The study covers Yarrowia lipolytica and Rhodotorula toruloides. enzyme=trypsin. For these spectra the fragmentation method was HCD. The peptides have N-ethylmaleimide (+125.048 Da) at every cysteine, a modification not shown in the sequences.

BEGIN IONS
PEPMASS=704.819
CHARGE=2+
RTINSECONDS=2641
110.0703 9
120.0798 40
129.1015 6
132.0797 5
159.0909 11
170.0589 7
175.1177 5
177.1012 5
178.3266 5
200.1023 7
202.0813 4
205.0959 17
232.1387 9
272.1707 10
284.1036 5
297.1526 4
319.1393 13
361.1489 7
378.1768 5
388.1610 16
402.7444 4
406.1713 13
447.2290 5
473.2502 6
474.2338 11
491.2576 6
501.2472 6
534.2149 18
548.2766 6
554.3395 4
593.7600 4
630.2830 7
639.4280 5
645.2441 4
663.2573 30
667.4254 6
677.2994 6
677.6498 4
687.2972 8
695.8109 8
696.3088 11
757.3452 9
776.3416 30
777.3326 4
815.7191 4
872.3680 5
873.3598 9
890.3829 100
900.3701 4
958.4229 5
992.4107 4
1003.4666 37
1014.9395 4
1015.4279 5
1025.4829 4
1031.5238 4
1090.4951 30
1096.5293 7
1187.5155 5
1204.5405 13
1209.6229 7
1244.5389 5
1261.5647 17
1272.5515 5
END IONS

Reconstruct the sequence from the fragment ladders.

The precursor sits at m/z 704.819 with charge 2+, so the neutral mass is 1407.623 Da.

With water plus a proton (19.018) as the starting point, the y ladder from the C-terminus reads:
y ion 534.2149: +515.1971 = residues not identified by this step
y ion 663.2573: +129.0424 = E
y ion 776.3416: +113.0843 = L/I
y ion 890.3829: +114.0413 = N
y ion 1003.4666: +113.0837 = L/I
y ion 1090.4951: +87.0285 = S
y ion 1204.5405: +114.0454 = N
y ion 1261.5647: +57.0242 = G
Intact peptide (MH+) less the final y ion: 147.07 = F

b ladder, starting at 1.007 for a proton, read from the N-terminus:
b2 205.0959: +204.0886 = a mass that would fit F + G
b3 319.1393: +114.0434 = N
b4 406.1713: +87.0320 = S
b ion 1031.5238: +625.3525 = residues not identified by this step
Going from the last b ion to the whole peptide (MH+ minus water): 359.10 = a mass that would fit C(+125.05) + M

Between the cleavages of b 1031.5238 and y 534.2149, by the precursor mass: 156.10 = R

From these steps alone: FGNSLNLER{359.10}. L = Leu or Ile.

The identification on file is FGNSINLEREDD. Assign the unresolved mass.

EDD accounts for the 359.10 gap (calc. 359.096).
Total: 1407.627 Da calculated, 1407.623 Da from the precursor.

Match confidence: 0.99
Assignments:
| m/z | ion |
|---|---|
| 534.2149 | y4 |
| 663.2573 | y5 |
| 776.3416 | y6 |
| 890.3829 | y7 |
| 1003.4666 | y8 |
| 1090.4951 | y9 |
| 1204.5405 | y10 |
| 1261.5647 | y11 |
| 205.0959 | b2 |
| 319.1393 | b3 |
| 406.1713 | b4 |
| 1031.5238 | b9 |
| 645.2441 | y5-H2O |
| 872.3680 | y7-H2O |
| 873.3598 | y7-NH3 |
| 1187.5155 | y10-NH3 |
| 1244.5389 | y11-NH3 |
| 388.1610 | b4-H2O |
| 501.2472 | b5-H2O |
| 177.1012 | a2 |
| 378.1768 | a4 |
| 695.8109 | precursor-H2O^2+ |
| 696.3088 | precursor-NH3^2+ |
| 202.0813 | NS internal |
| 120.0798 | F immonium |